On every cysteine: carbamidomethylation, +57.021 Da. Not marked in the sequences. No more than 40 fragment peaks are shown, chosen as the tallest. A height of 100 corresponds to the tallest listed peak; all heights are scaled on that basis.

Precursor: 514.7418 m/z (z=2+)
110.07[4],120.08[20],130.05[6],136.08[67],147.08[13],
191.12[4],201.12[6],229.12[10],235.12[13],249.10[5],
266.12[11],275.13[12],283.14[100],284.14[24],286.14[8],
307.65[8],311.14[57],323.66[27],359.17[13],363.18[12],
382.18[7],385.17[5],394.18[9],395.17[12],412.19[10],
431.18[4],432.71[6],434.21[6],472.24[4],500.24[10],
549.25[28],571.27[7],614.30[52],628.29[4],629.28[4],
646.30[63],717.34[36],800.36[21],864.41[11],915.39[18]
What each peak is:
m/z 614.30: y6
m/z 307.65: y6²⁺
m/z 800.36: y8
m/z 915.39: y9
m/z 229.12: b2
m/z 286.14: b3
m/z 201.12: a2
Call: IDGEPNNGGR - 90%
Modified residues: none
Molecular formula: C40H65N15O17
Calculated mass: 1027.4683 Da
Explained intensity: 17%
Bond coverage: 4 of 9

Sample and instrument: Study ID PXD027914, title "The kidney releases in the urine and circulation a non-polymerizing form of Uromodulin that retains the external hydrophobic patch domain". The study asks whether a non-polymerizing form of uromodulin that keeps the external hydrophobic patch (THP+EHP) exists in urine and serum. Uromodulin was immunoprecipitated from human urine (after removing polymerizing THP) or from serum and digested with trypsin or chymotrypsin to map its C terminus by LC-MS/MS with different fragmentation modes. Sample conditions: organism: Homo sapiens; method: Orbitrap Fusion Lumos, trypsin digest, EThcD. Protease for the digest: trypsin. Fragmentation mode: HCD.